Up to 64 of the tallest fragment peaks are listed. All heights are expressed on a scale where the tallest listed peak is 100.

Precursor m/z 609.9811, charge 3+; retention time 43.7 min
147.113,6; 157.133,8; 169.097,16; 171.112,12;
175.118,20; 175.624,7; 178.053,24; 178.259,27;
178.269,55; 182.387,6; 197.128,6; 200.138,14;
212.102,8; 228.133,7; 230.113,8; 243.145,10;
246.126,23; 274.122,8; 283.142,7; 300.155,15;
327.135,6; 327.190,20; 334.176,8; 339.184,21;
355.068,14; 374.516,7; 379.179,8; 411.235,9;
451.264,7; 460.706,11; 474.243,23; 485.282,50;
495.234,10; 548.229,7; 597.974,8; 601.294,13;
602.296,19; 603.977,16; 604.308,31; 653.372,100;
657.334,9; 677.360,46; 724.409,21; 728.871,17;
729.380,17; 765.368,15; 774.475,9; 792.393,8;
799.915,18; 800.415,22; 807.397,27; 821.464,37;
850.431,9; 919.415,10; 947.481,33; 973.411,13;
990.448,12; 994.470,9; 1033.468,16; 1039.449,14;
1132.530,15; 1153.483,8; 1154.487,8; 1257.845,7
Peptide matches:
  QTAASAGLVDAPAPAPAAAR with a sodium ion in place of a proton (+21.982 Da) (unlocalised)	toss-up
Ions assigned:
- y1, 175.118
- b2-H2O, 212.102
- b2, 230.113
- y5++, 243.145
- b3-H2O, 283.142
- y7++, 327.190
- y9++, 411.235
- y5, 485.282
- precursor-H2O+++, 603.977
- precursor-NH3+++, 604.308
- y7, 653.372
- y8, 724.409
- y18++, 799.915
- y18++ isotope, 800.415
- y9, 821.464
- b10-NH3, 919.415
- b11-NH3, 990.448

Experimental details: Digestion of the proteins employed trypsin. Acquisition details: instrument Orbitrap Fusion Lumos, fragmentation HCD.